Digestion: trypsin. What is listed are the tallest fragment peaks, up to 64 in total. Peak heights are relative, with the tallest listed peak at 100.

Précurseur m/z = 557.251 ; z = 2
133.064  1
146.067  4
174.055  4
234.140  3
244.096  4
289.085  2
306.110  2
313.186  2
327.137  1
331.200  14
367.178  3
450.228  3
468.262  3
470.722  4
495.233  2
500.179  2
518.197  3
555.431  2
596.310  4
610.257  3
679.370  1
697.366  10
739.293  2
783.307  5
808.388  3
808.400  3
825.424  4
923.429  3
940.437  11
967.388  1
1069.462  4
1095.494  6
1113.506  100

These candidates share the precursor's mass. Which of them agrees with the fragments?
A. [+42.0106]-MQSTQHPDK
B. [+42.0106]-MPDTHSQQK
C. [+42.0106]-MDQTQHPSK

The answer is [+42.0106]-MDQTQHPSK, option C. Matched b and y ions: 4 for A, 4 for B and 13 for C.

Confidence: 0.99
Peak labels: 146.067 a1; 174.055 b1; 234.140 y2; 289.085 b2; 313.186 y3-H2O; 331.200 y3; 468.262 y4; 470.722 y8^2; 495.233 internal QTQH; 500.179 b4-H2O; 518.197 b4; 596.310 y5; 679.370 y6-H2O; 697.366 y6; 783.307 b6; 808.400 y7-NH3; 825.424 y7; 923.429 y8-NH3; 940.437 y8; 967.388 b8; 1113.506 prec